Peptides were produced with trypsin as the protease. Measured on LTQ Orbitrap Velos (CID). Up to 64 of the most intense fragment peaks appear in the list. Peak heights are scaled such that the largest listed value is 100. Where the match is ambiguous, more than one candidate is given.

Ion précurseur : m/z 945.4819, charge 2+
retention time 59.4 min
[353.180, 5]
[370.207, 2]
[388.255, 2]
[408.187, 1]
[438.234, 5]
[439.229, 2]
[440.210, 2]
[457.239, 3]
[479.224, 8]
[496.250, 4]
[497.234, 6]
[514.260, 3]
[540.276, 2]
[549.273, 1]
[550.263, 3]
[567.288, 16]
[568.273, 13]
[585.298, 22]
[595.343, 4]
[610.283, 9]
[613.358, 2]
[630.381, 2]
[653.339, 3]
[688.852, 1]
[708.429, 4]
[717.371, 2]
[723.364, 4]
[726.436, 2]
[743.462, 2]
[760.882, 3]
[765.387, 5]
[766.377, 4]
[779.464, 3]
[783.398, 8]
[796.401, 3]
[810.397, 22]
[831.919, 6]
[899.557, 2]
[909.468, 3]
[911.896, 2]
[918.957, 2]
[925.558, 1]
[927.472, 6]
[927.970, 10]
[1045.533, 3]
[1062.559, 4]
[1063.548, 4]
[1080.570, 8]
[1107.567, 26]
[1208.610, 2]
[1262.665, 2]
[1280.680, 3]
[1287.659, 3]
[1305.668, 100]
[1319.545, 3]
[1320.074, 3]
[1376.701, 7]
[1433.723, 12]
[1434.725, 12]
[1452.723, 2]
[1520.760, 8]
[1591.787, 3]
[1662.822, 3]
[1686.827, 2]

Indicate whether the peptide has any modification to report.
No, nothing to report.

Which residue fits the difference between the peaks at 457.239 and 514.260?
The residue matching the gap of 57.021 is glycine (G), residue mass 57.021.

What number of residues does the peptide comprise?
Residues: 20.

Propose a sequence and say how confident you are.
- QVAASGAPTPTVSLGDYAGK | 99%

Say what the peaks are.
438.234 y4; 610.283 y6; 723.364 y7; 810.397 y8; 909.468 y9; 1107.567 y11; 1208.610 y12; 1305.668 y13; 653.339 y13(2+); 1376.701 y14; 688.852 y14(2+); 1433.723 y15; 717.371 y15(2+); 1520.760 y16; 760.882 y16(2+); 1591.787 y17; 796.401 y17(2+); 1662.822 y18; 831.919 y18(2+); 370.207 b4; 457.239 b5; 514.260 b6; 585.298 b7; 783.398 b9; 1080.570 b12; 1280.680 b14; 1452.723 b16; 1686.827 b18; 1287.659 y13-18; 353.180 b4-17; 439.229 b5-18; 440.210 b5-17; 496.250 b6-18; 497.234 b6-17; 567.288 b7-18; 568.273 b7-17; 765.387 b9-18; 766.377 b9-17; 1062.559 b12-18; 1063.548 b12-17; 1262.665 b14-18; 1434.725 b16-18

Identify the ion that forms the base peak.
The peak at m/z 1305.668 is assigned to y13, which represents the last 13 residues (PTPTVSLGDYAGK), charge 1+.

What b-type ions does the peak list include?
b4, b5, b6, b7, b9, b12, b14, b16 and b18.

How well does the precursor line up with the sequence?
m/z (calc) = 945.4838; error = -2.0 ppm.

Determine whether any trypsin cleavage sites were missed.
Missed sites: 0.